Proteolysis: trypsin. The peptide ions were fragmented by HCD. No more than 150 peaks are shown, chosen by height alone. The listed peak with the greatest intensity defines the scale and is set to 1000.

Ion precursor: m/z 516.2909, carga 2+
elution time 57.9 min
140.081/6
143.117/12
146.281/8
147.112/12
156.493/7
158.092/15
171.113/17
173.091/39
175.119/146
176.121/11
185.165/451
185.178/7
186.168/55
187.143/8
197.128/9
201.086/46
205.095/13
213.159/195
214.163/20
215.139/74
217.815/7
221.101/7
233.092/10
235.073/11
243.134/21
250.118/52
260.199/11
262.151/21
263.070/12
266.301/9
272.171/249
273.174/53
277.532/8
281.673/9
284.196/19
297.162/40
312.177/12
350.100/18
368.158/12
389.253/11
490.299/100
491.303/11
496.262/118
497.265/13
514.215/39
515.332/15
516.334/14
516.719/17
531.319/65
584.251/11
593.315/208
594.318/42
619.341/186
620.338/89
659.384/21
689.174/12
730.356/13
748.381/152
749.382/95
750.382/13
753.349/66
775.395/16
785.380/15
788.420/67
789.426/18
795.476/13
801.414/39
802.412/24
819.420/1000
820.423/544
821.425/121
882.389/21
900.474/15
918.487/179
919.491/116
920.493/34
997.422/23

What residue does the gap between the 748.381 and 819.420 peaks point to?
Observed 71.039, residue mass 71.037, matched to alanine (A).

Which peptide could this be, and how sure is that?
IVAEETTLR
Chance of being right: 0.99

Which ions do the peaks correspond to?
819.420 y7; 820.423 y7 iso1; 185.165 a2; 213.159 b2; 619.341 y5; 918.487 y8; 748.381 y6; 175.119 y1; 821.425 y7 iso2; 919.491 y8 iso1; 490.299 y4; 749.382 y6 iso1; 215.139 TL internal; 186.168 a2 iso1; 201.086 AE internal; 173.091 AE-CO internal; 801.414 y7-H2O; 920.493 y8 iso2; 802.412 y7-H2O iso1; 214.163 b2 iso1; 284.196 b3; 171.113 VA internal; 900.474 y8-H2O; 158.092 y1-NH3; 750.382 y6 iso2; 143.117 VA-CO internal; 491.303 y4 iso1; 176.121 y1 iso1; 389.253 y3; 197.128 TL-H2O internal; 187.143 TL-CO internal
Likely co-fragmented peptide: FGISM(ox)DEC(cam)PPSHR (3+, m/z 516.89): 205.095 b2; 312.177 y2; 496.262 y4; 593.315 y5; 753.349 y6; 882.389 y7